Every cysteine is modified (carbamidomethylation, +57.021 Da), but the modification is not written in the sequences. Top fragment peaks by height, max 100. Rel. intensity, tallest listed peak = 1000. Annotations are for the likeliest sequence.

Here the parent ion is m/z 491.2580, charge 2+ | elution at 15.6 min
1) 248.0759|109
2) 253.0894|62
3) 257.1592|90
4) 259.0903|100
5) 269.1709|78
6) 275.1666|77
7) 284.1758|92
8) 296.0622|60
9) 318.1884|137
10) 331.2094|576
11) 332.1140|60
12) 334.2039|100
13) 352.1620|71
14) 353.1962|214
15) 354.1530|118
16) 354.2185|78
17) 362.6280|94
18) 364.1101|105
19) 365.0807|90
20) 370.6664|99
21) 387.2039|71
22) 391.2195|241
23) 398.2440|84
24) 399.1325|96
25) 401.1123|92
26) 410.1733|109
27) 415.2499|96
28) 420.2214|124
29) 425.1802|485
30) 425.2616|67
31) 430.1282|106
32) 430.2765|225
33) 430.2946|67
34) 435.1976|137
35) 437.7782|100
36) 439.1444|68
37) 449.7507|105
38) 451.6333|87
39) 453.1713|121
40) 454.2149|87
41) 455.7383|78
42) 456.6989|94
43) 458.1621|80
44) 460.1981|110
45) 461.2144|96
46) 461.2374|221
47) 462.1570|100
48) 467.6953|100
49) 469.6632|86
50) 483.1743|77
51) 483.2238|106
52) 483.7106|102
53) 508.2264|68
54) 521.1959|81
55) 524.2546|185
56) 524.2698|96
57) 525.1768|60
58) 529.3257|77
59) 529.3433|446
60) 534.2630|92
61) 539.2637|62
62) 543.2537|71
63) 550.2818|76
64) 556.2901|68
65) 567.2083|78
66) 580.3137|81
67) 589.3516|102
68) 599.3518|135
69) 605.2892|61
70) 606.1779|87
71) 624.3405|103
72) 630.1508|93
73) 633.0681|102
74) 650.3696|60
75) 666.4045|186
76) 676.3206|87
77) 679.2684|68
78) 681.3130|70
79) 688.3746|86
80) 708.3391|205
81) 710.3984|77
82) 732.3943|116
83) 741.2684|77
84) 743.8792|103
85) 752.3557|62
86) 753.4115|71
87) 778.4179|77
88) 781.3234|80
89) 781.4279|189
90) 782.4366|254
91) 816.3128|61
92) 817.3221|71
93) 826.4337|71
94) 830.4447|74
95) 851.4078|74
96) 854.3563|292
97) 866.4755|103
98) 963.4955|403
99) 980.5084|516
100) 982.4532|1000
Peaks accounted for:
257.1592  y2-NH3
331.2094  y3
391.2195  y7²⁺
425.1802  a4
430.2765  y4
453.1713  b4
455.7383  y8²⁺
529.3433  y5
666.4045  y6
708.3391  b7
781.4279  y7
Top candidate: AEDHVVGVR, 99%
PTMs: none
Monoisotopic mass: 980.5039 Da
Matched intensity: 22%
Bonds covered: 7 of 8
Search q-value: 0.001
From protein: Peptide methionine sulfoxide reductase MsrB (msrB, B8GY23)
Organism: Caulobacter vibrioides
Measured neutral mass: 980.501 Da

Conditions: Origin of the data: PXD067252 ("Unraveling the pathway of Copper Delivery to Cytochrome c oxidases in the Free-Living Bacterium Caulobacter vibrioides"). Taxon: Caulobacter vibrioides NA1000. Experimental condition: strain: NA1000; material: whole cells. Enzyme used for proteolysis: trypsin. Instrument for these spectra: timsTOF Pro.